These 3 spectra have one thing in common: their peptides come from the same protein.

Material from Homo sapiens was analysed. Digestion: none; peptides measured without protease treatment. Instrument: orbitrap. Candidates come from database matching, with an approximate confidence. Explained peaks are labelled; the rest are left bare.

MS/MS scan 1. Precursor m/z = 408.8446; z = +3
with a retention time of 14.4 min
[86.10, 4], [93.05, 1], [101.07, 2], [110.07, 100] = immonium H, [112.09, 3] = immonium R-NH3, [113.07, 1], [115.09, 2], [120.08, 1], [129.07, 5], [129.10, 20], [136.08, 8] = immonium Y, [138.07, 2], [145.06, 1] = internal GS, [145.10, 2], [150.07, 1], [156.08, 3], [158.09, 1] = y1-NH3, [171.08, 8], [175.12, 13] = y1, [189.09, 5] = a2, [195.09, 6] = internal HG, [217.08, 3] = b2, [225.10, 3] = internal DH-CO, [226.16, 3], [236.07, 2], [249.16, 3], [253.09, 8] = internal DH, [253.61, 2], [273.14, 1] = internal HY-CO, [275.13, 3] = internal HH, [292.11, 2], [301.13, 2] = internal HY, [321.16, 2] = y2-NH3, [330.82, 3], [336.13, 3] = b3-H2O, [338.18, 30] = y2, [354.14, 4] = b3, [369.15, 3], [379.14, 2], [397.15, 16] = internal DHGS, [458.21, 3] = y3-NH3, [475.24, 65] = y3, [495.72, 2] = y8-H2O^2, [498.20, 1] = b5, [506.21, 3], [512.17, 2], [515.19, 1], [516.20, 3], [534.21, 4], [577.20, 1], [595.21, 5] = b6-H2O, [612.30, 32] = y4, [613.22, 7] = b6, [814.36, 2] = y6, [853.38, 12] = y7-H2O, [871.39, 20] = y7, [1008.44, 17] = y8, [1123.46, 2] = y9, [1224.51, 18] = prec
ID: TDHGSDHHYR
Conf.: 0.99

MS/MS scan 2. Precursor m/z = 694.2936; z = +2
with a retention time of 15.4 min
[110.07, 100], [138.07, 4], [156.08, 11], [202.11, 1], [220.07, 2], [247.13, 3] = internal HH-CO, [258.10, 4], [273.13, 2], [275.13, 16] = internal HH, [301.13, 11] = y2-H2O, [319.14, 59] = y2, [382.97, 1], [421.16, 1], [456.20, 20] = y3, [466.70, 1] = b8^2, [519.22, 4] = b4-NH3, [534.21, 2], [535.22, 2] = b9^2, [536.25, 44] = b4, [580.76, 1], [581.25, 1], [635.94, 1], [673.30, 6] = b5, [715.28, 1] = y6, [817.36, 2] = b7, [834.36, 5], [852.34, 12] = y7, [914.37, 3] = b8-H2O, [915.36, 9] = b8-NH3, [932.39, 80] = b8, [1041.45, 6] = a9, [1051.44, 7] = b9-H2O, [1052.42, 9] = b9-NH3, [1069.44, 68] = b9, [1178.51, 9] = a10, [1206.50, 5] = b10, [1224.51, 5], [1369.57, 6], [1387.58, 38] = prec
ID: RYTDHGSDHHY
Conf.: 0.99

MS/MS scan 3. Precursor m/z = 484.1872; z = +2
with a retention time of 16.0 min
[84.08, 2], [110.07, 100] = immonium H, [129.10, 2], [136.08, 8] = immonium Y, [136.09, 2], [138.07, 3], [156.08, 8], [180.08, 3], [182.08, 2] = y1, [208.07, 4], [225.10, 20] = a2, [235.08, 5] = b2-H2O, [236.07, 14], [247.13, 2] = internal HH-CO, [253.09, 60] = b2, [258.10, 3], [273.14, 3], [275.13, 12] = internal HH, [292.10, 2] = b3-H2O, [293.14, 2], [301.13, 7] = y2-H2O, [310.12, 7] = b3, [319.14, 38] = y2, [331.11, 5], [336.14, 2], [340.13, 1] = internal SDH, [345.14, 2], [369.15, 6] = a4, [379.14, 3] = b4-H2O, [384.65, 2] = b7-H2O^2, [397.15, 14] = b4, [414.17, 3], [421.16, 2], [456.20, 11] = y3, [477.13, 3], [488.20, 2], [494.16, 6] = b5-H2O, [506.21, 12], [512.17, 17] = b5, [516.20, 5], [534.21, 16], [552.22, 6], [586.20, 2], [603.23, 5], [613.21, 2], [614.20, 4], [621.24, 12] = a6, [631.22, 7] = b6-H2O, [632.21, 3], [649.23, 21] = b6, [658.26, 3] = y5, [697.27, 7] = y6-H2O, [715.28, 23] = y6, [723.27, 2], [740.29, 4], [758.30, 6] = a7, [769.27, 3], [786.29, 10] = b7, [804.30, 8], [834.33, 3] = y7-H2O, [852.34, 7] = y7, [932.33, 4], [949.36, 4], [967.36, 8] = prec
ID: DHGSDHHY
Conf.: 0.99

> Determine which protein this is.
RNA-binding protein 7 (RBM7, Q9Y580).

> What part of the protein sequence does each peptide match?
RYTDHGSDHHY (218-228), TDHGSDHHYR (220-229), DHGSDHHY (221-228).

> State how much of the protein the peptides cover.
12 of 266 residues covered (5%).